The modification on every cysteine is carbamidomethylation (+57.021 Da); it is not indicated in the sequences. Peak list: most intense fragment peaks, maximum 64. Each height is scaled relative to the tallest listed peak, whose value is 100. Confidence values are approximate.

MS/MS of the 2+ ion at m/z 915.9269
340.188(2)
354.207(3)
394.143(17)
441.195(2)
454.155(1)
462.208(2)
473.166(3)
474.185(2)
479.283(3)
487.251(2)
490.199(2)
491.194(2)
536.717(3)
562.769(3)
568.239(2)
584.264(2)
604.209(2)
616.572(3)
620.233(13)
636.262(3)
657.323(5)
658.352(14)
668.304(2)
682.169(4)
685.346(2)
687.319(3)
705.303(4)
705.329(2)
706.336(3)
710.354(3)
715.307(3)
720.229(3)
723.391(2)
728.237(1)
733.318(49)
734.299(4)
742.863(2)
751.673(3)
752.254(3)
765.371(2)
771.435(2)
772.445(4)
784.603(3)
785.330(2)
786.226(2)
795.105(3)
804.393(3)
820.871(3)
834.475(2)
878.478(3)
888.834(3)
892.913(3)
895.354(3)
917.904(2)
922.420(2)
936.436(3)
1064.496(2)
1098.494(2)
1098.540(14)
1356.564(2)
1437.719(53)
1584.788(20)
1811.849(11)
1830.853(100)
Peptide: MDFPELPDDLPEGTVR 90%
Formula: C80H123N19O28S | Calculated mass: 1829.8506 Da | Precursor error: -6.2 ppm | Share of listed intensity explained: 70% | Cleavages seen: 7 of 15 | Species: Akkermansia muciniphila
Annotation: 1830.853 prec; 1437.719 y13; 733.318 b6; 1584.788 y14; 394.143 b3; 1098.540 y10; 658.352 y6; 620.233 b5; 715.307 b6-H2O; 710.354 y13-H2O(2+); 771.435 y7; 340.188 internal PEL; 491.194 b4; 487.251 internal FPEL; 705.329 a6; 441.195 internal LPDD

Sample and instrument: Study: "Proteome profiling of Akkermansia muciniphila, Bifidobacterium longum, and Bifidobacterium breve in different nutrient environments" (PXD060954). Organism of origin: Akkermansia muciniphila ATCC BAA-835. Recorded for this sample: strain: ATCC BAA-835; treatment: monoculture; medium: BHI base medium; material: cell pellet; time: 24 h. Peptides were produced with trypsin as the protease. The instrument used was timsTOF Pro.